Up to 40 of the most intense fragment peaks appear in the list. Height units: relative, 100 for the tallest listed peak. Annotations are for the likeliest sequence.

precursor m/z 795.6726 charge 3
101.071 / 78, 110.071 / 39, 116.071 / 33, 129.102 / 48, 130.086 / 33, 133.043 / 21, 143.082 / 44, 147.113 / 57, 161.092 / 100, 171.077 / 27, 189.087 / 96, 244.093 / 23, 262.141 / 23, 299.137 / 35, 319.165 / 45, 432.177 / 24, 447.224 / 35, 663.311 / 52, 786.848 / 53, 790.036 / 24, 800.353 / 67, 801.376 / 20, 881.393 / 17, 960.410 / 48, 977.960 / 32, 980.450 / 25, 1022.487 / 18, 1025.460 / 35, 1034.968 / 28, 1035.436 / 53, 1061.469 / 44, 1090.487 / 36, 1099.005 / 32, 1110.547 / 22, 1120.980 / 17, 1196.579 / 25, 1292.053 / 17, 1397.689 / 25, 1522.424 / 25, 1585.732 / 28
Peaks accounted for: 147.113 [y(1) +K], 262.141 [y(2) +D], 319.165 [y(3) +G], 447.224 [y(4) +Q], 800.353 [y(7) +HSE], 189.087 [b(2) +ST], 432.177 [b(4) +QN(deam)], 129.102 [y(1)-H2O], 130.086 [y(1)-NH3], 171.077 [b(2)-H2O], 299.137 [b(3)-H2O], 161.092 [a(2)], 101.071 [imm(Q)], 110.071 [imm(H)], 133.043 [imm(C(cam))]
Top candidate: STQN(deam)SFRAESSQTC(cam)HSEQGDK 50% / STQNSFRAESSQ(deam)TC(cam)HSEQGDK 20% / STQNSFRAESSQTC(cam)HSEQGDK picked at isotope +1 20% / something else 10%
From protein: ATP-dependent DNA helicase Q1 (RECQL, P46063)
Location: 593-613

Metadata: Organism: Homo sapiens. Protease used: trypsin. The data were collected using HCD fragmentation.